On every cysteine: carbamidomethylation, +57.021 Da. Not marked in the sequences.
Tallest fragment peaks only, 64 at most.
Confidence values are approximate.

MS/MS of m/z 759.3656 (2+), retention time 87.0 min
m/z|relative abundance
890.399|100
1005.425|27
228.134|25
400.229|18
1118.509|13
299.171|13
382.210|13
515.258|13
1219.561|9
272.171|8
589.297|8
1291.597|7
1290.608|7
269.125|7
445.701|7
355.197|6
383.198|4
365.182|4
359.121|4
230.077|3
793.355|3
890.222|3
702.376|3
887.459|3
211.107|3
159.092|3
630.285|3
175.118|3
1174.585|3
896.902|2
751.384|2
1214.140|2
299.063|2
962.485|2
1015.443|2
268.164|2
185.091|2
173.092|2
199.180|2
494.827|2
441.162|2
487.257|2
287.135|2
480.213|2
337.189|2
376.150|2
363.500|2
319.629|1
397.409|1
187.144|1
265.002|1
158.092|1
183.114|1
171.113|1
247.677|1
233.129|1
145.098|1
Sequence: LNATLDPYDDQPR [0.99]
PTMs: none
Chemical formula: C65H100N18O24
Calculated monoisotopic mass: 1516.7158 Da
Error: +0.6 ppm
Taxon: Bdellovibrio bacteriovorus
Observed mass: 1516.717 Da
Interpreted peaks:
890.399 → y7
1005.425 → y8
228.134 → b2
400.229 → y3
1118.509 → b10
299.171 → b3
382.210 → b4-H2O
515.258 → y4
1219.561 → y10
272.171 → y2
1290.608 → y11
269.125 → NAT-H2O internal
445.701 → y7²⁺
383.198 → b4-NH3
359.121 → DDQ internal
793.355 → y6
211.107 → b2-NH3
630.285 → y5
175.118 → y1
173.092 → AT internal
287.135 → NAT internal
376.150 → DPY internal
158.092 → y1-NH3
145.098 → AT-CO internal

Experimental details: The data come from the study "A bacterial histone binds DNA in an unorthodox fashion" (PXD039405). Sample conditions: organism: Bdellovibrio bacteriovorus; material: cells; extract: whole cell extract; method: Q Exactive, HCD, 120 min gradient. Protease: trypsin. The technique used to fragment the peptides was HCD.